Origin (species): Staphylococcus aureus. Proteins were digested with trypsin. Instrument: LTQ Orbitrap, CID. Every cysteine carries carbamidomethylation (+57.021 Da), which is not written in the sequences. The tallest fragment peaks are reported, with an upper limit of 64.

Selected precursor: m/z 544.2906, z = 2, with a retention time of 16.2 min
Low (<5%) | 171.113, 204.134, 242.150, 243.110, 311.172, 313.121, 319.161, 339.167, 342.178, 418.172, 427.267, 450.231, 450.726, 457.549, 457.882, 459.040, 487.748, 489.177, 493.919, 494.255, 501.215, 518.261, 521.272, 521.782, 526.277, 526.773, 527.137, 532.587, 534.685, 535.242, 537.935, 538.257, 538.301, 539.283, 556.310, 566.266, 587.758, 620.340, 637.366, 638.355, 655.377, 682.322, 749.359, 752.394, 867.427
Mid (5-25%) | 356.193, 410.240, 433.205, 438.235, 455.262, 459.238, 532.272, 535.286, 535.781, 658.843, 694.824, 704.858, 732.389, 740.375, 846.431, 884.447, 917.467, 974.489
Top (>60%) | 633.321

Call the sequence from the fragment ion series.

The uncharged mass of the precursor at m/z 544.2906 (2+) is 1086.567 Da.

y ions in order from the C-terminus, measured from water plus a proton (19.018):
y2 204.134: +185.116 = possibly G + K
y3 319.161: +115.027 = D
y4 433.205: +114.044 = N
y5 532.272: +99.067 = V
y6 633.321: +101.049 = T
y7 732.389: +99.068 = V
y8 846.431: +114.042 = N
y9 917.467: +71.036 = A
y10 974.489: +57.022 = G
Spacing between the final y ion and MH+: 113.08 = L/I

b ladder as read from the N-terminus, with a proton (1.007) as the base:
b2 171.113: +170.106 = possibly A + V, or G + L/I
b3 242.150: +71.037 = A
b4 356.193: +114.043 = N
b5 455.262: +99.069 = V
b6 556.310: +101.048 = T
b7 655.377: +99.067 = V
b9 884.447: +229.070 = possibly D + N
End of the b ladder to MH+ - H2O: 185.12 = possibly G + K

Partial sequence: LGANVTVND[185.116 Da]. I and L are not distinguished.

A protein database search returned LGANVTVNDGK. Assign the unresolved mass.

GK weighs 185.116, for the gap of 185.116.
The peptide's calculated mass is 1086.567 Da.

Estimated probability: 99%
Peaks accounted for: b2 (171.11), y2 (204.13), b3 (242.15), internal-GAN (243.11), y3 (319.16), b4-NH3 (339.17), internal-GANV (342.18), b4 (356.19), a5 (427.27), y4 (433.21), b5-NH3 (438.24), y9-H2O++ (450.23), y9-NH3++ (450.73), b5 (455.26), y9++ (459.24), y10++ (487.75), y5 (532.27), p-H2O++ (535.29), p-NH3++ (535.78), b6-H2O (538.30), b6-NH3 (539.28), b6 (556.31), y6 (633.32), b7-H2O (637.37), b7-NH3 (638.36), b7 (655.38), y7 (732.39), b8-NH3 (752.39), y8 (846.43), b9-NH3 (867.43), b9 (884.45), y9 (917.47), y10 (974.49)